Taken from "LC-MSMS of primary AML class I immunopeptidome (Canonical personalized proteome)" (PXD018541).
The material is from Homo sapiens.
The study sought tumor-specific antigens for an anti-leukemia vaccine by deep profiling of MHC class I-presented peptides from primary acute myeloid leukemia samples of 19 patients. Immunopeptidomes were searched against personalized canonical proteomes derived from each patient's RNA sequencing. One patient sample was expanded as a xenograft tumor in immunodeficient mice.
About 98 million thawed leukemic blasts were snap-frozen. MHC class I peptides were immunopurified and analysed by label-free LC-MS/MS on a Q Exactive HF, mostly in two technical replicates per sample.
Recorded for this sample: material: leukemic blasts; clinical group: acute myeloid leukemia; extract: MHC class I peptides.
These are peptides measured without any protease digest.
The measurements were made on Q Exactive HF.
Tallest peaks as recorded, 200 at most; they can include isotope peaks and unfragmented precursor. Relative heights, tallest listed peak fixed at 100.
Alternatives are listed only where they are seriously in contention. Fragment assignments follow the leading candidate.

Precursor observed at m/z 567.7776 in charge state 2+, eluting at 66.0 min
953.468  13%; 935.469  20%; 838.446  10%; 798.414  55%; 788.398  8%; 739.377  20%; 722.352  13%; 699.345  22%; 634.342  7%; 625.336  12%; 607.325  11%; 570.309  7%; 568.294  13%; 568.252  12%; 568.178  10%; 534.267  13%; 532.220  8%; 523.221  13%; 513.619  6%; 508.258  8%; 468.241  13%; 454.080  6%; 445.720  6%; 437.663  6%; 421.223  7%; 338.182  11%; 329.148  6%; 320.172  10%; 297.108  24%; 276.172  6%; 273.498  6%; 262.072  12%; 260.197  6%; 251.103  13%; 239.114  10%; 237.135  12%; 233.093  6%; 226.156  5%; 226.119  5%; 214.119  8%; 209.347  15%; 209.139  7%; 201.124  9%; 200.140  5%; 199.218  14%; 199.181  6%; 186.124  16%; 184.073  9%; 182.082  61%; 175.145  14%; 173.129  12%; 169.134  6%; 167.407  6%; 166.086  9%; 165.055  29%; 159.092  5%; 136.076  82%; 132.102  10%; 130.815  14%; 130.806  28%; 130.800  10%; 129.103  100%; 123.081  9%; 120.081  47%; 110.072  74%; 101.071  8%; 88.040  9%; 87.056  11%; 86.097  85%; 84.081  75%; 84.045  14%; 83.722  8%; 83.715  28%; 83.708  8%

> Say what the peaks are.
136.076 immonium Y, 84.081 immonium K-NH3, 182.082 y1+, 120.081 immonium F, 297.108 y2+, 935.469 b8-H2O+, 739.377 b6+, 953.468 b8+, 722.352 b6-NH3+, 625.336 b5+, 607.325 b5-H2O+, 87.056 immonium N, 838.446 b7+, 88.040 immonium D, 508.258 b4-H2O+, 421.223 b3-H2O+, 329.148 int(NVD), 276.172 b2+

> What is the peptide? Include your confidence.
{"KFYSVNVDY": "very high"}

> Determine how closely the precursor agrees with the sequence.
The deviation from the calculated m/z of 567.7769 is +1.2 ppm.

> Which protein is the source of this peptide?
Cytochrome c oxidase subunit NDUFA4 (NDUFA4, O00483), residues 63 to 71.

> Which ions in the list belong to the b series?
b2, b5, b6, b7 and b8.

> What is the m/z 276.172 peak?
That's b2+ at m/z 276.172, in other words the first 2 residues (KF), charge 1+.